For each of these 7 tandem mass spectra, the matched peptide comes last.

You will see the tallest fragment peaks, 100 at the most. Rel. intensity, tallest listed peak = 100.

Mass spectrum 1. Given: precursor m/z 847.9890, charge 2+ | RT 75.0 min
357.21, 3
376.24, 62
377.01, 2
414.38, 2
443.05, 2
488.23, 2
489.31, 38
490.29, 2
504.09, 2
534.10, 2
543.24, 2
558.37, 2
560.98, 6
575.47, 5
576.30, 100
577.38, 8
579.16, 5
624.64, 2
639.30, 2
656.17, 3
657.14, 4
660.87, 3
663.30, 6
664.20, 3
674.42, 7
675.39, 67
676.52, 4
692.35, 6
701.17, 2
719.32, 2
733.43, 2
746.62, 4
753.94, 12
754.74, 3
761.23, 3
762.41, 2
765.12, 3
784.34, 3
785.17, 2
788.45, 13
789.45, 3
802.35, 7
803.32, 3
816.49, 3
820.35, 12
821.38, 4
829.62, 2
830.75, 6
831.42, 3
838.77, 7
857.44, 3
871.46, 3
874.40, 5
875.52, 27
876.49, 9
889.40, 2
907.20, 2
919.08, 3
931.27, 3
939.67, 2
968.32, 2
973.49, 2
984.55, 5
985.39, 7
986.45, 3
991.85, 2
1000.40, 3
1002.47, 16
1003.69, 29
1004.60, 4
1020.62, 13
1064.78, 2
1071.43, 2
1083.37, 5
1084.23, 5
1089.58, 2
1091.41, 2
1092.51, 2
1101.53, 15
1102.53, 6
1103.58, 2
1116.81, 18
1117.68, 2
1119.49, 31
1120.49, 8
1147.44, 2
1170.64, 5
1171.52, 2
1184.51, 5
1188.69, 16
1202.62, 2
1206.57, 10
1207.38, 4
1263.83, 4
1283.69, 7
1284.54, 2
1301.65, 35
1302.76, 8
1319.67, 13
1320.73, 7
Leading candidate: TSWGFLQSLVSIK(tmt)
Match confidence: 0.99
Calculated monoisotopic mass: 1693.9606 Da
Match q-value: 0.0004
Protein match: Zinc finger protein 281 (ZNF281, Q9Y2X9)
Peak labels: b3-18 357.21, y1 376.24, y2 489.31, y2 isotope 490.29, y3-18 558.37, y3 576.30, y3 isotope 577.38, b5 579.16, y10^2+ 660.87, y4 675.39, y4 isotope 676.52, b6 692.35, y11^2+ 753.94, y5 788.45, y5 isotope 789.45, b7-18 802.35, b7 820.35, b7 isotope 821.38, y6-18 857.44, y6 875.52, y6 isotope 876.49, b8-18 889.40, b9-18 1002.47, y7 1003.69, y7 isotope 1004.60, b9 1020.62, b10-18 1101.53, y8 1116.81, y8 isotope 1117.68, b10 1119.49, b10 isotope 1120.49, b11-18 1188.69, b11 1206.57, b11 isotope 1207.38, y9 1263.83, b12-18 1301.65, b12 1319.67

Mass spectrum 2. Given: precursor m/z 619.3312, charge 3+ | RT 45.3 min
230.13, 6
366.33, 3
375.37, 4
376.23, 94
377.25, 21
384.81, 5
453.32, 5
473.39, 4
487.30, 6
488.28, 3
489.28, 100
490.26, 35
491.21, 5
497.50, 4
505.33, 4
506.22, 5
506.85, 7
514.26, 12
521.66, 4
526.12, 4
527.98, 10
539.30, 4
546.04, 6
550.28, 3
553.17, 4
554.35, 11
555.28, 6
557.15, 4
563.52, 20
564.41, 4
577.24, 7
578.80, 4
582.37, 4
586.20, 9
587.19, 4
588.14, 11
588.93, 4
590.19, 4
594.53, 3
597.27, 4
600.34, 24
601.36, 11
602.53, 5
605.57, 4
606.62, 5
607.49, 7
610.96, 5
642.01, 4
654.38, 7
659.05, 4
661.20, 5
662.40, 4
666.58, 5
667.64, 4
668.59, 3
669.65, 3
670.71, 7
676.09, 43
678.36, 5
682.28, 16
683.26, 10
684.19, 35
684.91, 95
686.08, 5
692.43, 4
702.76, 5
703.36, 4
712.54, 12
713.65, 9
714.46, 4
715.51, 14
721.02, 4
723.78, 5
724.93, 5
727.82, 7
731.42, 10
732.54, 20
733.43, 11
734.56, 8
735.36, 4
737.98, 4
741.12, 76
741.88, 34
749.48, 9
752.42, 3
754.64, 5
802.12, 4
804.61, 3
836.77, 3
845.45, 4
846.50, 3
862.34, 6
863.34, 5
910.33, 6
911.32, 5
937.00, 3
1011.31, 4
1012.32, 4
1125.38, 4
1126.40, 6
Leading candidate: RPSPDEPMTNLELK(tmt)
Match confidence: 0.99
Calculated monoisotopic mass: 1854.9712 Da
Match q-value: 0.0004
Protein match: Cysteine and histidine-rich domain-containing protein 1 (CHORDC1, Q9UHD1)
Peak labels: y1 376.23, y1 isotope 377.25, y2 489.28, y2 isotope 490.26, b5 553.17, b10-18^2+ 554.35, b10^2+ 563.52, y8^2+ 588.14, y3-18 600.34, y3-18 isotope 601.36, b6 682.28, b12^2+ 684.19, y4 731.42, b13^2+ 741.12, y11-18^2+ 749.48, y5 845.45, b8 910.33, b10 1125.38

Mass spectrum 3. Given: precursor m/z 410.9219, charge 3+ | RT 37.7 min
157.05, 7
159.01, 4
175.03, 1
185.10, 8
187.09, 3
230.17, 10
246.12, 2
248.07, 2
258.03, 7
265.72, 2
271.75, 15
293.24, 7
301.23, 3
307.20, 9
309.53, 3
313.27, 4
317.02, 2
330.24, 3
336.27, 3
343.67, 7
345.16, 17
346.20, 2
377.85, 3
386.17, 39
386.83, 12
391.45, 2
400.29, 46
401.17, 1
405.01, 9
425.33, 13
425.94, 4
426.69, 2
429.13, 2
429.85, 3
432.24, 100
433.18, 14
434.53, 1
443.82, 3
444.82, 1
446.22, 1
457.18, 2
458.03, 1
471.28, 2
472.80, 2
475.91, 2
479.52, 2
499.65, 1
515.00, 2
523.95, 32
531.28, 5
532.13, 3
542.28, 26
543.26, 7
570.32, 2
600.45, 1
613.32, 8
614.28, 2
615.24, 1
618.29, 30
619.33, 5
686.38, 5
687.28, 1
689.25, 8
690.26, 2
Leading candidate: ALK(tmt)AWSVAR
Match confidence: 0.99
Calculated monoisotopic mass: 1229.7447 Da
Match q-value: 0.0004
Protein match: Albumin (ALB, P02769)
Peak labels: imm(W) 159.01, b2 185.10, y2 246.12, b3^2+ 271.75, b4^2+ 307.20, y3 345.16, b5^2+ 400.29, precursor-18^3+ 405.01, y4 432.24, y4 isotope 433.18, b6^2+ 443.82, y7^2+ 523.95, b3 542.28, b3 isotope 543.26, b4 613.32, b4 isotope 614.28, y5 618.29, y5 isotope 619.33, y6 689.25, y6 isotope 690.26

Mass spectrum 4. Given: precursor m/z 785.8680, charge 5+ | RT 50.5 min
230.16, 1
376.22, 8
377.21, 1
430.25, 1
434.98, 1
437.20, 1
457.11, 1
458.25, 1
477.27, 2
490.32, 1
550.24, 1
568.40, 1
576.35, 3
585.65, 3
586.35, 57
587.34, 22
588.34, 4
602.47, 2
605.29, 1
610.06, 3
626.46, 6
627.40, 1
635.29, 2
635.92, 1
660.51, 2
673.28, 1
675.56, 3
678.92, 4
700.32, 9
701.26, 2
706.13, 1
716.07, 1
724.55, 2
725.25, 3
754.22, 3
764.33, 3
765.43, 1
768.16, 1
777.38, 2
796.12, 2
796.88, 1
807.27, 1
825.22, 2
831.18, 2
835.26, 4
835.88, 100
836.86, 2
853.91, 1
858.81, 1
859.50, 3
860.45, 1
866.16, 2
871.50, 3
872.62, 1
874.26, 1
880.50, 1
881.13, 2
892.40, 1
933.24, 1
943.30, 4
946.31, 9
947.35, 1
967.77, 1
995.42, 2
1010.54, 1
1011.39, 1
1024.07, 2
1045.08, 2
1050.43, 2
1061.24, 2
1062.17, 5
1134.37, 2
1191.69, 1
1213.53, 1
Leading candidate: (tmt)-VEELPPK(tmt)PLEQGDETPK(tmt)PPK(tmt)PDPLK(tmt) at M+1
Match confidence: 0.99
Calculated monoisotopic mass: 3923.2998 Da
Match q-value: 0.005
Protein match: Protein PRRC2A (PRRC2A, P48634)
Peak labels: y1 376.22, y1 isotope 377.21, y3 586.35, b7^2+ 626.46, y12^3+ 678.92, b4 700.32, b10^2+ 796.12, b13^2+ 946.31, b15^2+ 1061.24

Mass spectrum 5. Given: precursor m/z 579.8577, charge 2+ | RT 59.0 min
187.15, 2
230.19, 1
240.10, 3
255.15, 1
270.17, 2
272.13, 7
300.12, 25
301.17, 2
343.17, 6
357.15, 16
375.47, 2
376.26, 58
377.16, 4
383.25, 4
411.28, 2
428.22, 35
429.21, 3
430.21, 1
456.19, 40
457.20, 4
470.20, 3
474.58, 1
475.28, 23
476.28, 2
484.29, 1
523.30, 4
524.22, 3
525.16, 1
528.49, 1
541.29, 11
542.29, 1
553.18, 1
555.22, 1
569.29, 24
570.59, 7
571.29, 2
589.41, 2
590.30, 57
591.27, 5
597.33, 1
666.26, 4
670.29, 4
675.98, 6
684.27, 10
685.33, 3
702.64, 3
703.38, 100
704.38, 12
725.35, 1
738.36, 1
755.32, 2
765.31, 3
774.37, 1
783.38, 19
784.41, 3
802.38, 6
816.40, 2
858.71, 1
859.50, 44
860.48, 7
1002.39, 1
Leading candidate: LWGVIDVK(tmt)
Match confidence: 0.99
Calculated monoisotopic mass: 1157.7011 Da
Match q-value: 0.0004
Protein match: Cysteine and histidine-rich domain-containing protein 1 (CHORDC1, Q9UHD1)
Peak labels: a2 272.13, b2 300.12, b3 357.15, y1 376.26, y1 isotope 377.16, a4 428.22, b4 456.19, y2 475.28, y2 isotope 476.28, y7^2+ 523.30, a5 541.29, b5 569.29, y3 590.30, y3 isotope 591.27, b6-18 666.26, b6 684.27, y4 703.38, y4 isotope 704.38, b7-18 765.31, b7 783.38, y5 802.38, y6 859.50, y6 isotope 860.48

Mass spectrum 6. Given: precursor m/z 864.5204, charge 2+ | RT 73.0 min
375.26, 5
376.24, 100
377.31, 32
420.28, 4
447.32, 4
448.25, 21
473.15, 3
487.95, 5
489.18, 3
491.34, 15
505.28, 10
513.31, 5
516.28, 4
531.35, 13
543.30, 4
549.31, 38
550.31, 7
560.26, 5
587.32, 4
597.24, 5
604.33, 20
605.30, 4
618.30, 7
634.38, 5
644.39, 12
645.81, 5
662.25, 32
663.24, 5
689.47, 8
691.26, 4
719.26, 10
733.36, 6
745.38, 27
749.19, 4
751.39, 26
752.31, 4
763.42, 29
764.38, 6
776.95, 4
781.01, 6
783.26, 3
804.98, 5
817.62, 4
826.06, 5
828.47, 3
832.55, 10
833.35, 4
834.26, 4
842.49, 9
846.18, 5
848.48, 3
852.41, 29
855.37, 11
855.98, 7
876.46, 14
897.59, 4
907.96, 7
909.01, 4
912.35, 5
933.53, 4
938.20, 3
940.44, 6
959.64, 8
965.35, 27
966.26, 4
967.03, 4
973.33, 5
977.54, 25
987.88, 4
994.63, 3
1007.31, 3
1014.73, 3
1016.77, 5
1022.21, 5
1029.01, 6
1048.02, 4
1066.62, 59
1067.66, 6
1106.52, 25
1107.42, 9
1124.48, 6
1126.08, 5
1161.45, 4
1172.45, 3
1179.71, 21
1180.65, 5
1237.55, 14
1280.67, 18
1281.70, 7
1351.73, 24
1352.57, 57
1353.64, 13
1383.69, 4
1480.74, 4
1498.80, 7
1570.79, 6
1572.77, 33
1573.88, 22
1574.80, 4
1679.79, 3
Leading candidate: (tmt)-FATITLTFIDK(tmt)
Match confidence: 0.99
Calculated monoisotopic mass: 1727.0275 Da
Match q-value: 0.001
Protein match: Activator of 90 kDa heat shock protein ATPase homolog 1 (AHSA1, O95433)
Cleavage: one end was not made by the enzyme
Peak labels: y1 376.24, y1 isotope 377.31, a2 420.28, b2 448.25, y2-18 473.15, y2 491.34, b3-18 531.35, b3 549.31, b3 isotope 550.31, y3-17 587.32, y3 604.33, y3 isotope 605.30, a4 634.38, b4-18 644.39, b4 662.25, b4 isotope 663.24, y4-18 733.36, b5-18 745.38, y4 751.39, y4 isotope 752.31, b5 763.42, b5 isotope 764.38, a6 848.48, y5 852.41, precursor-18^2+ 855.37, b6 876.46, b7 977.54, y7 1066.62, y7 isotope 1067.66, b8-18 1106.52, b8-18 isotope 1107.42, y8 1179.71, y8 isotope 1180.65, b9 1237.55, y9 1280.67, y9 isotope 1281.70, y10 1351.73, b10 1352.57, b10 isotope 1353.64

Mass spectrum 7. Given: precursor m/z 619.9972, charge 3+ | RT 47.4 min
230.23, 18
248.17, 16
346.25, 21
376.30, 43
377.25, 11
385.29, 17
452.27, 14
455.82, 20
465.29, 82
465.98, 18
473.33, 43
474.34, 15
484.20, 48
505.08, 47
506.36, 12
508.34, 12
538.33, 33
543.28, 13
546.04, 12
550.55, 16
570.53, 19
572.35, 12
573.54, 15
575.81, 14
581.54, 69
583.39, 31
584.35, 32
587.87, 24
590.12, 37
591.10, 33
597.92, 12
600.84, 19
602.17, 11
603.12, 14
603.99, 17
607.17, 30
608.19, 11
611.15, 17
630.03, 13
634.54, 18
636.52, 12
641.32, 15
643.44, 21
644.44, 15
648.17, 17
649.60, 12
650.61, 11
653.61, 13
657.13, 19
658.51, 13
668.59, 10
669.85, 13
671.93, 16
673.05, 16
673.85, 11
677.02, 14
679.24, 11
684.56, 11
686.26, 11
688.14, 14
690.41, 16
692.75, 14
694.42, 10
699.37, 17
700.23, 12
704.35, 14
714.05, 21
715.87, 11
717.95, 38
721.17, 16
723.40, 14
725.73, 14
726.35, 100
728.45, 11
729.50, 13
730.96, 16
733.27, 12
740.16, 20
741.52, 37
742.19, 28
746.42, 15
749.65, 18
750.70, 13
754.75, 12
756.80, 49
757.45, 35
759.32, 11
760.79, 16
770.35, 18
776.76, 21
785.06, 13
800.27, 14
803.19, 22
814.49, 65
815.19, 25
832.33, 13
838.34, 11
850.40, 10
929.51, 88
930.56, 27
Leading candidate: MVDPEK(tmt)PQLGMIDR
Match confidence: 0.99
Calculated monoisotopic mass: 1856.9691 Da
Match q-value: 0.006
Protein match: Poly [ADP-ribose] polymerase 1 (PARP1, P09874)
Peak labels: b3 346.25, y8^2+ or b6^2+ 465.29, y11^3+ or b7-18^2+ 505.08, b5 572.35, b9^2+ 634.54, y6 704.35, b11^2+ 728.45, y11^2+ 756.80, b12^2+ 785.06, y12^2+ 814.49, y7 832.33, y8 or b6 929.51

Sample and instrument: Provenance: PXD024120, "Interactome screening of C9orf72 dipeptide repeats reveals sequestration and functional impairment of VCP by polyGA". Species sampled: Homo sapiens. The sample: strain: HEK293T; material: cells; extract: streptavidin pull-down of biotinylated proteins; mixed conditions: BioID2 alone, BioID2-polyGP, -polyGA, -polyPA, -polyGR, -polyPR, pools. The proteins were cleaved with trypsin. Spectra from Orbitrap Fusion Lumos, fragmentation method CID. Low-resolution MS/MS; allow 0.5 m/z on fragment masses.